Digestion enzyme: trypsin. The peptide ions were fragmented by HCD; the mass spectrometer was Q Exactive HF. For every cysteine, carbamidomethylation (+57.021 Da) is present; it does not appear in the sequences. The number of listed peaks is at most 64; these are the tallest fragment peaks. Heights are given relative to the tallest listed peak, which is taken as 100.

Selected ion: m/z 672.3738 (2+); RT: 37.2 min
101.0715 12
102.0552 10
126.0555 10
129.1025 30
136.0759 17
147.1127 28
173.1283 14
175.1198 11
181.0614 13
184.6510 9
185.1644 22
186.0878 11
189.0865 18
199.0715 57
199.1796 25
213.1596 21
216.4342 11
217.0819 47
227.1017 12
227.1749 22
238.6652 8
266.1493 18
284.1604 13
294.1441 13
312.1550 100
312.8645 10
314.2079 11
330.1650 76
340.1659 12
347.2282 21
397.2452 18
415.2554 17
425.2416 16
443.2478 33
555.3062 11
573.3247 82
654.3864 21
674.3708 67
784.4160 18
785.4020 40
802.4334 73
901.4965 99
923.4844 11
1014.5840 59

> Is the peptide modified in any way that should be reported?
None.

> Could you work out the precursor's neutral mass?
A neutral mass of 1342.733 Da follows from (m/z − 1.00728) × 2.

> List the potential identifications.
ESLLVQTPESLK
Confidence: 0.99
Close rivals: none

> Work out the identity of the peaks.
101.07 = imm. Q, 102.06 = a1, 129.10 = y1-H2O, 147.11 = y1, 185.16 = internal-LV-CO, 189.09 = a2, 199.07 = b2-H2O, 199.18 = internal-LL-CO, 213.16 = internal-LV, 217.08 = b2, 227.10 = internal-PE, 227.17 = internal-LL, 312.16 = b3-H2O, 314.21 = internal-SLL, 330.17 = b3, 347.23 = y3, 415.26 = a4, 425.24 = b4-H2O, 443.25 = b4, 573.32 = y5, 674.37 = y6, 784.42 = y7-H2O, 785.40 = y7-NH3, 802.43 = y7, 901.50 = y8, 1014.58 = y9

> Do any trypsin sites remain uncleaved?
Missed sites: 0.